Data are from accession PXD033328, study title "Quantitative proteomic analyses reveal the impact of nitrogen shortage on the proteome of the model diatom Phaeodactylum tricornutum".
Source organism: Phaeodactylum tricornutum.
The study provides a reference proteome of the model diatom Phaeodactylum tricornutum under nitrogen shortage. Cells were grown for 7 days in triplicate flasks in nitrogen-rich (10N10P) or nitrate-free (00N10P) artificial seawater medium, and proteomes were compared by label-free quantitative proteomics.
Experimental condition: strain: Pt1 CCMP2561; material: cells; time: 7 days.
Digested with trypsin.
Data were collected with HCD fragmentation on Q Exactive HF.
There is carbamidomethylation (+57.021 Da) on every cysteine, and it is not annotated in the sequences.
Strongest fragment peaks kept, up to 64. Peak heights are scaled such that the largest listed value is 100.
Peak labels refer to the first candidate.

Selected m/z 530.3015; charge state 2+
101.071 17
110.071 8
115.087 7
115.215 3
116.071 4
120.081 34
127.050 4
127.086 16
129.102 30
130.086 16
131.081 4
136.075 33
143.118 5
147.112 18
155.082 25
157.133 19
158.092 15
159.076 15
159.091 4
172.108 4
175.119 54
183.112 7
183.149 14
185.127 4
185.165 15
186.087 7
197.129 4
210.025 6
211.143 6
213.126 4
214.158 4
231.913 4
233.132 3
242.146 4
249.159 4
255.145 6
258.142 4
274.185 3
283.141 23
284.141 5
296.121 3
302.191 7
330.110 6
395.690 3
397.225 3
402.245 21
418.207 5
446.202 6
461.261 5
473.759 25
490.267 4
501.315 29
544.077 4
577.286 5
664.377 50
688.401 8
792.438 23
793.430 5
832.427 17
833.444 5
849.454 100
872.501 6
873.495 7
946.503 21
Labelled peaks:
| m/z | ion |
|---|---|
| 101.071 | imm Q |
| 127.086 | PG-CO internal |
| 136.075 | imm Y |
| 155.082 | PG internal |
| 158.092 | y1-NH3+ |
| 175.119 | y1+ |
| 183.149 | a2+ |
| 186.087 | GQ internal |
| 211.143 | b2+ |
| 274.185 | y2+ |
| 283.141 | PGQ internal |
| 402.245 | y3+ |
| 446.202 | PGQY internal |
| 473.759 | y8++ |
| 490.267 | YVQV internal |
| 501.315 | y4+ |
| 664.377 | y5+ |
| 792.438 | y6+ |
| 832.427 | y7-NH3+ |
| 849.454 | y7+ |
| 946.503 | y8+ |
What it could be: {"LPGQYVQVR": "very strong, 99%"}
Modifications: none; Elemental formula: C48H78N14O13; Matched intensity: 61%; Protein: Oxidoreductase FAD/NAD(P)-binding domain-containing protein (PTTT1_LOCUS20174, A0A8J9SUX6); Residues: 43-51; Species: Phaeodactylum tricornutum; Observed mass: 1058.588 Da; Residues the ladder does not order: none